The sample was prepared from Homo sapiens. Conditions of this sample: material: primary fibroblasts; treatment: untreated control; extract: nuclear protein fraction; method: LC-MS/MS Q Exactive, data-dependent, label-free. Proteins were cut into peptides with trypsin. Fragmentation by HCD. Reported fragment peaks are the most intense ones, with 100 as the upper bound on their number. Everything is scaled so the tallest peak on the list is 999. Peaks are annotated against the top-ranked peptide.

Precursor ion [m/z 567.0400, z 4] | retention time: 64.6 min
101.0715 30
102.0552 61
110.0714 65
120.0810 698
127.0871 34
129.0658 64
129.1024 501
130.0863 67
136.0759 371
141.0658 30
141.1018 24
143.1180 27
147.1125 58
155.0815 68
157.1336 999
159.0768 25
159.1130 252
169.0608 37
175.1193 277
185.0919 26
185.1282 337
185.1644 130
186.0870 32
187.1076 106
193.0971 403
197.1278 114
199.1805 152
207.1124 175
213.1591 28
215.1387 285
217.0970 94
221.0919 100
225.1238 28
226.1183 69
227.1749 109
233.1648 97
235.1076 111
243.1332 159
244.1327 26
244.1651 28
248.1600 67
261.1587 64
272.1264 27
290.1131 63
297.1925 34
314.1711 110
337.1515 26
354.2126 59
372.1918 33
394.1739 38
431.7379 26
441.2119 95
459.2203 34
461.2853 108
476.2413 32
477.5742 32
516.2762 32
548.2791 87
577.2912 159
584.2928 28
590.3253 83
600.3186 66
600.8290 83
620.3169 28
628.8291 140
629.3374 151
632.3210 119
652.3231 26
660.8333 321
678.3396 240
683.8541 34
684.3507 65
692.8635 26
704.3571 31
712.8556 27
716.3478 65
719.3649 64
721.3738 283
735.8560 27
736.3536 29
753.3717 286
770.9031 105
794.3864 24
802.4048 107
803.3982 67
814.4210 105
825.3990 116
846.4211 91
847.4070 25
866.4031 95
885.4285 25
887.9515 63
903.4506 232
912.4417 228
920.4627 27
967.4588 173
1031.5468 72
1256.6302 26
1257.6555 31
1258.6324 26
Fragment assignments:
175.1193	y1
461.2853	y4
590.3253	y5
719.3649	y6
866.4031	y7
967.4588	y8
548.2791	y9²⁺
632.3210	y11²⁺
660.8333	y12²⁺
753.3717	y14²⁺
846.4211	y16²⁺
185.1282	b2
314.1711	b3
802.4048	y7-CH4SO
903.4506	y8-CH4SO
1031.5468	y9-CH4SO
516.2762	y9-CH4SO²⁺
600.3186	y11-CH4SO²⁺
628.8291	y12-CH4SO²⁺
652.3231	y12-NH3²⁺
716.3478	y13-NH3²⁺
721.3738	y14-CH4SO²⁺
794.3864	y15-NH3²⁺
814.4210	y16-CH4SO²⁺
157.1336	a2
226.1183	int. GPA
297.1925	int. PAK
354.2126	int. GPAK
101.0715	immonium Q
102.0552	immonium E
120.0810	immonium F
Proposed peptide: AIELFSVGQGPAKTM[Oxidation]EEASKR (probable, 90%)
Monoisotopic mass: 2264.1471 Da
Matched intensity: 47%
Cleavages seen: 13 of 20
Source protein: Glycylpeptide N-tetradecanoyltransferase 1 (NMT1, P30419)
Protein positions: 95-115
Protein's organism: Homo sapiens
Residues the ladder does not order: A1-I2, L4-F5, S6-V7, G8-Q9, P11-A12, A18-K20